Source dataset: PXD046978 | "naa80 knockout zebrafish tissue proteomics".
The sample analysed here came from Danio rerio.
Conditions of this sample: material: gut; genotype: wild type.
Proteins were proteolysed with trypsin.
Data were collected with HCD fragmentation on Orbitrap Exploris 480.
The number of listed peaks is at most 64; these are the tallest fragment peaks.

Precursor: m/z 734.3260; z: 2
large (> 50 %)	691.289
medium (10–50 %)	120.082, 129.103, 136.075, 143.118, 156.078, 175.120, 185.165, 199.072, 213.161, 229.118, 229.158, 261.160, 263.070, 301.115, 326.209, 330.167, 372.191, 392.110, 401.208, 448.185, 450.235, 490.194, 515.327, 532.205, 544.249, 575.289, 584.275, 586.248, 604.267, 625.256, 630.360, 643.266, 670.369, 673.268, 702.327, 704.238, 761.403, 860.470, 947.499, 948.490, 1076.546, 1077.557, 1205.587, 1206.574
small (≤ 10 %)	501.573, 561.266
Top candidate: M[Oxidation]DEESVMDAGVIR
Confidence: 0.99
Modifications: oxidation on M1
Formula: C58H98N16O24S2
Monoisotopic mass: 1466.6381 Da
Bonds covered: 8 of 12
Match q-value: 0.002
From protein: Short/branched chain specific acyl-CoA dehydrogenase, mitochondrial (acadsb, F1QFQ7)
Position in protein: 71-83
Protein's organism: Danio rerio
Neutral mass: 1466.637 Da
Explained peaks: y1 175.120 | b2-CH4SO 199.072 | b2 263.070 | b3 392.110 | y5 515.327 | y6 630.360 | prec-CH4SO++ 702.327 | y7 761.403 | y8 860.470 | y9 947.499 | y10 1076.546 | y10 M+1 1077.557 | y11 1205.587